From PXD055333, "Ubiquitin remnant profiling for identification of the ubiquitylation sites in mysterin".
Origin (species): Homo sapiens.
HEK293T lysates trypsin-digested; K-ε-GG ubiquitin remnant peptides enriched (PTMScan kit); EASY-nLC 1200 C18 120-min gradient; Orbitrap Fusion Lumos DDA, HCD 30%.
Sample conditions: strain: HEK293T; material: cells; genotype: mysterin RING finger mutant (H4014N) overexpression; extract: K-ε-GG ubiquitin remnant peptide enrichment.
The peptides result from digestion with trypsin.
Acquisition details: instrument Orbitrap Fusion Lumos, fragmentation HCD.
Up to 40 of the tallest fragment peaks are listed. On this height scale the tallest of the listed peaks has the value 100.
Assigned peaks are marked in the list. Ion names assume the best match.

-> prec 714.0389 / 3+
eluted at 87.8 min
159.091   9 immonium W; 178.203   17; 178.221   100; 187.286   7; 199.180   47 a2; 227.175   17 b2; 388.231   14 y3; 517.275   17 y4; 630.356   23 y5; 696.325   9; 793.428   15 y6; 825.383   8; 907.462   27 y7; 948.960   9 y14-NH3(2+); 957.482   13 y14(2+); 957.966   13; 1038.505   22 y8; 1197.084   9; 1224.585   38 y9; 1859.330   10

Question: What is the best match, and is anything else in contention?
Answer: LILGNYK[+114.0429]WMNYLEVNR [confident]

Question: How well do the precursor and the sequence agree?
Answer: The calculated m/z comes out at 714.0385, for an error of +0.6 ppm.

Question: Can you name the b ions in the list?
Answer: b2.